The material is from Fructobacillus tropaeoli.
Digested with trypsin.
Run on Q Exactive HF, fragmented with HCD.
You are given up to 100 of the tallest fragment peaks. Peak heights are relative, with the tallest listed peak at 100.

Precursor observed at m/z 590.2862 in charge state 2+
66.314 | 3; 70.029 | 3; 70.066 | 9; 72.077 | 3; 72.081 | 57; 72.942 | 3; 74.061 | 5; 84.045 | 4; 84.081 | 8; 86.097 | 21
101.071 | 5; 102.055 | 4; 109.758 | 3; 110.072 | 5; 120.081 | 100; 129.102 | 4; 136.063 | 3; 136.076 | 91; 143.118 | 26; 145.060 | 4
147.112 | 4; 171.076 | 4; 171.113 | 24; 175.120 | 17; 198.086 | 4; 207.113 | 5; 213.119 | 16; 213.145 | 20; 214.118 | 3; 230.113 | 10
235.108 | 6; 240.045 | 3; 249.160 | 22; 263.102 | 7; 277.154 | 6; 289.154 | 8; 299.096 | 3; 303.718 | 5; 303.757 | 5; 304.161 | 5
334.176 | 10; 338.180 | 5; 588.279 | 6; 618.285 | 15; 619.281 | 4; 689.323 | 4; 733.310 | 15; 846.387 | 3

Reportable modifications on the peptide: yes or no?
No.

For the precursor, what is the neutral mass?
1178.558 Da; that is (m/z − 1.00728) times 2.

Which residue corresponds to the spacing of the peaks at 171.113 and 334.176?
A gap of 163.063 fits tyrosine (Y), residue mass 163.063.

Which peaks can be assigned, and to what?
immonium V (72.081), immonium E-18 (84.045), immonium L/I (86.097), immonium Q (101.071), immonium E (102.055), immonium Y (136.076), a2 (143.118), b2 (171.113), y1 (175.120), AY-28 internal (207.113), AY internal (235.108), YL-28 internal (249.160), YL internal (277.154), y2 (304.161), b3 (334.176), y5 (618.285), y6 (733.310)

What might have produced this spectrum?
#1 VAYLDGQEER, probability 99%

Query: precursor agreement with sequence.
Calculated m/z 590.2857 implies an error of +0.9 ppm.

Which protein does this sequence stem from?
Replication restart protein PriA (priA, A0A3F3H0V6), residues 132 to 141.